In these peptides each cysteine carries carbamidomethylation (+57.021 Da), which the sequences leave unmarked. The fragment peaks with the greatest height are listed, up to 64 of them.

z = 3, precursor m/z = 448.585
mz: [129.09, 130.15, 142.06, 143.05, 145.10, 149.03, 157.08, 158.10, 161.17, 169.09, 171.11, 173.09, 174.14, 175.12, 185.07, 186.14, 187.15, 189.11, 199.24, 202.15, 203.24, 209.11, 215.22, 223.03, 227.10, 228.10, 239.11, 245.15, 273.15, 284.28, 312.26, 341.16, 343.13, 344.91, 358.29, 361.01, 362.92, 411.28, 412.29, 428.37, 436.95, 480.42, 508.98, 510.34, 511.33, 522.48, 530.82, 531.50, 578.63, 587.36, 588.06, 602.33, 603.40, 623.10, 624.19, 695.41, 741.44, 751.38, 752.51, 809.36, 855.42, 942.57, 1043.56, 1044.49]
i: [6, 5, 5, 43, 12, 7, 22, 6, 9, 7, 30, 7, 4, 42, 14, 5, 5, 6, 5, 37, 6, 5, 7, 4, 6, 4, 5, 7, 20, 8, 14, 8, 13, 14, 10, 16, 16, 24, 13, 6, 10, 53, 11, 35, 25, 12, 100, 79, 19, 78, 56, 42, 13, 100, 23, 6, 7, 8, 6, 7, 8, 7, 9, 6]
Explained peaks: y1 +R = 175.12; y3++ +TT = 189.11; y5 +PQ = 602.33; y7++ +NR = 436.95; y8++ +S = 480.42; y9++ +T = 530.82; y10++ +I = 587.36; y11++ +A = 623.10; b2 +VA = 171.11; b3 +I = 284.28; y1-H2O = 157.08; y6-NH3 = 741.44; y7-NH3 = 855.42; y8-NH3 = 942.57; y9-NH3 = 1043.56; b7-H2O++ = 362.92; b8-H2O++ = 411.28; a2 = 143.05; y5 13C = 603.40; y9-NH3 13C = 1044.49
Putative peptide: VAITSNRPQTTR
Posterior probability: 0.99
Could also be: none in contention
Modifications: none; Calculated mass: 1342.7317 Da; Share of listed intensity explained: 52%; Backbone bonds with an ion: 8 of 11; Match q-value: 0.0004; Taxon: Mycolicibacterium smegmatis; Precursor neutral mass: 1342.733 Da; Order taken from the database: N6-R7, P8-Q9

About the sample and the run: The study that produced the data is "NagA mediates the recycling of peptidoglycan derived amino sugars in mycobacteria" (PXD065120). Taxon: Mycolicibacterium smegmatis. Cells grown in 7H9 to OD600 0.8, lysed by lysozyme, bead-beating and sonication; proteins run briefly on SDS-PAGE, in-gel trypsin digestion; nanoLC on Orbitrap Fusion, HCD, label-free. Protein cleavage by trypsin. The spectra were recorded on Orbitrap Fusion. Fragment tolerance: 0.5 m/z.